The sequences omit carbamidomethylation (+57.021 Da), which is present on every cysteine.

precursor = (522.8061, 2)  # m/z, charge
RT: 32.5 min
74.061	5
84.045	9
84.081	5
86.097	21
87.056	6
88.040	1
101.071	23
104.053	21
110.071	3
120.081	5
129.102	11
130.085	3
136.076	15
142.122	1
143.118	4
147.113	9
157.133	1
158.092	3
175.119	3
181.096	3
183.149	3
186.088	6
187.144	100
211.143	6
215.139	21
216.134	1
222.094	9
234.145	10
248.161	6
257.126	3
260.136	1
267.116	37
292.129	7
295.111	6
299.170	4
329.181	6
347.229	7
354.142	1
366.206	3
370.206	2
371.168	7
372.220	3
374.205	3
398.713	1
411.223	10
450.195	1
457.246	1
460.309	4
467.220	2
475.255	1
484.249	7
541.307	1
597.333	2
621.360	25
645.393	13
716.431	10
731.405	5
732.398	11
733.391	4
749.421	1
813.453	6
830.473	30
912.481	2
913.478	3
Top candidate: TLNAGQIISK - confident, 99%
Elemental formula: C45H81N13O15; Calculated mass: 1043.5975 Da; Error: +0.1 ppm; Backbone bonds with an ion: 7 of 9; Residues the ladder does not order: T1-L2, G5-Q6
Explained peaks:
- a2, 187.14
- y8, 830.47
- imm(Q), 101.07
- b2, 215.14
- imm(L/I), 86.10
- y6, 645.39
- y1-H2O, 129.10
- y2, 234.15
- y7, 716.43
- y1, 147.11
- imm(Q-NH3), 84.05
- int NAGQ, 371.17
- y3, 347.23
- imm(N), 87.06
- y8-NH3, 813.45
- int NA, 186.09
- b3, 329.18
- imm(K-NH3), 84.08
- a1, 74.06
- y4, 460.31
- int LNA, 299.17
- y1-NH3, 130.09
- int AGQ, 257.13
- int NA-CO, 158.09
- int AGQI, 370.21
- y2-H2O, 216.13

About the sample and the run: Protein digestion was performed with trypsin. For these measurements the instrument was Q Exactive HF.